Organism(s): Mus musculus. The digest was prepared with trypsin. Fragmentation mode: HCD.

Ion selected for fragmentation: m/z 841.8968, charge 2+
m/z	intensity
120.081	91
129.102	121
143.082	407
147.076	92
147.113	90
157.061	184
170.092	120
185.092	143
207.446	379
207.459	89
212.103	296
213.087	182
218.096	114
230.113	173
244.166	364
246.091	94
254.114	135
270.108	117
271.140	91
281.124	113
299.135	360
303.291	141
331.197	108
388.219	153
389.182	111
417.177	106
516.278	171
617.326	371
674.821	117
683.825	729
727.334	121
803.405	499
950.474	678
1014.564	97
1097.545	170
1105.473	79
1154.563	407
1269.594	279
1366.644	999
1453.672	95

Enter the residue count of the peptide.
Residue count: 16.

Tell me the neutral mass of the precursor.
1681.779 Da, calculated as (m/z − 1.00728) × 2.

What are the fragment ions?
147.113 [y1+]; 244.166 [y2+]; 331.197 [y3+]; 388.219 [y4+]; 516.278 [y5+]; 617.326 [y6+]; 803.405 [y7+]; 950.474 [y8+]; 1097.545 [y9+]; 1154.563 [y10+]; 1269.594 [y11+]; 1366.644 [y12+]; 683.825 [y12++]; 1453.672 [y13+]; 727.334 [y13++]; 143.082 [b2+]; 230.113 [b3+]; 129.102 [y1-H2O+]; 674.821 [y12-H2O++]; 212.103 [b3-H2O+]; 299.135 [b4-H2O+]; 185.092 [SP internal]; 213.087 [PD internal]; 270.108 [PDG internal]; 417.177 [PDGF internal]; 120.081 [F immonium]

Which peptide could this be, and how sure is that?
AASSPDGFFWTQGSPK
Assignment confidence: 0.99

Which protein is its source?
Inactive tyrosine-protein kinase PRAG1 (Prag1, Q571I4), residues 800 to 815.

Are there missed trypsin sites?
Zero.